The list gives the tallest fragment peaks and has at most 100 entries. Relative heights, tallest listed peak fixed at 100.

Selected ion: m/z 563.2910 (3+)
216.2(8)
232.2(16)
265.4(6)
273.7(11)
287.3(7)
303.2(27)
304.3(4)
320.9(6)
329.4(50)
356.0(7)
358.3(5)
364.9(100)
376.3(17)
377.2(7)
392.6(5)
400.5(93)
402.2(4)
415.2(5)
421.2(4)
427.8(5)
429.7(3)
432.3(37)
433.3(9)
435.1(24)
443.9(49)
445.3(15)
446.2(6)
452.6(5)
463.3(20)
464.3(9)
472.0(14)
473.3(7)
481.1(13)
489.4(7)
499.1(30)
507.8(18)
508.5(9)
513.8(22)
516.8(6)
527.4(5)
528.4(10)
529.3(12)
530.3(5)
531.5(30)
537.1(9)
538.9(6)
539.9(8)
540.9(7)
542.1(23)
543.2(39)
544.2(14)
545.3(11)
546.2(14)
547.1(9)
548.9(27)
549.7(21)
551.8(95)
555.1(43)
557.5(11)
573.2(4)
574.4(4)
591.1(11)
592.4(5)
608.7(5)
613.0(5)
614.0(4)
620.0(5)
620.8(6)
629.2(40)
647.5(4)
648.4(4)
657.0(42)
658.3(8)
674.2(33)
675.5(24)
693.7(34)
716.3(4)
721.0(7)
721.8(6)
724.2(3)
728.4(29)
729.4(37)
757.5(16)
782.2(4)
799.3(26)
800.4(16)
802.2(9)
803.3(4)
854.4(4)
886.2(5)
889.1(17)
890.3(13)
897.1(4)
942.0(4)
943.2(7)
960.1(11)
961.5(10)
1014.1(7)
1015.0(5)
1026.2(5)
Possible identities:
1. [+229.1629]-AGGNQAASQLEEAGR (0.99)
PTMs: a TMT 6/10/11-plex tag on the N-terminus
Molecular formula: C65[13C]4H115N22[15N]O26
Calculated mass: 1686.8488 Da
Mass error: +1.4 ppm
Intensity explained: 32%
Bonds covered: 11 of 14
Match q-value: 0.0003
Protein match: Solute carrier family 38 member 10 (SLC38A10, Q9HBR0)
Protein positions: 678-692
Observed mass: 1686.851 Da
Order not fixed by the main ion series: A1-G2, Q5-A6, L10-E11
Fragment ions: 232.2 y2, 303.2 y3, 358.3 b2, 400.5 b7++, 415.2 b3, 432.3 y4, 433.3 y4 isotope, 443.9 b8++, 445.3 y8++, 481.1 y9++, 529.3 b4, 530.3 b4 isotope, 557.5 precursor-H2O+++, 629.2 b11++, 674.2 y6, 693.7 b12++, 728.4 b6, 757.5 b14++, 799.3 b7, 800.4 b7 isotope, 802.2 y7, 803.3 y7 isotope

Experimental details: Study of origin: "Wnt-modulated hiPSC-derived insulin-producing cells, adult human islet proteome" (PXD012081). Sample origin: Homo sapiens. Recorded for this sample: run type: fraction series; material: hiPSC-derived pancreatic endocrine cells and adult pancreatic islets (mixed in TMT pool); extract: basic pH reversed-phase peptide fraction. Proteolysis: trypsin. MS instrument: Orbitrap Fusion | fragmentation: CID. The fragment scans are low resolution (about ±0.5 m/z).